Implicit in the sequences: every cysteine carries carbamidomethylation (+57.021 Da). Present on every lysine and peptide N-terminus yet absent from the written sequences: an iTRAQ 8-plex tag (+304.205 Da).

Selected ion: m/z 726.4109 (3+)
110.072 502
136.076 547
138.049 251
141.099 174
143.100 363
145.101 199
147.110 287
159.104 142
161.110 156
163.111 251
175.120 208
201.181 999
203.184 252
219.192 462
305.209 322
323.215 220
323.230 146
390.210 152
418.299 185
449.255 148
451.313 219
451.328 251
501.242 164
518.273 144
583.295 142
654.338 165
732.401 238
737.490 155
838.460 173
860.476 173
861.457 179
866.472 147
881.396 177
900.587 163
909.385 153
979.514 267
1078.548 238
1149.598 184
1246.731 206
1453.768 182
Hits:
1. KYQAFAQTLQQSR 99%
Modifications: only the fixed ones | Theoretical neutral mass: 2176.2214 Da | Explained intensity: 25% | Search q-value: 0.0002 | Observed mass: 2176.211 Da | Stretches of unproven order: K1-Y2, T8-L9, Q11-S12
Marked peaks:
136.08: immonium Y
175.12: y1+
390.21: y3+
501.24: y4-NH3+
518.27: y4+
732.40: y6+
860.48: y7+
900.59: b2+
1078.55: y9+
1149.60: y10+
1246.73: b5+

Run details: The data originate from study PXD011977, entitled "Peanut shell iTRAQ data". Source organism: Arachis hypogaea. Experimental condition: run type: fraction series; material: shell; extract: high-pH reversed-phase peptide fraction; itraq channels: mixed treatment conditions. The digesting enzyme was trypsin. Acquired on TripleTOF 5600.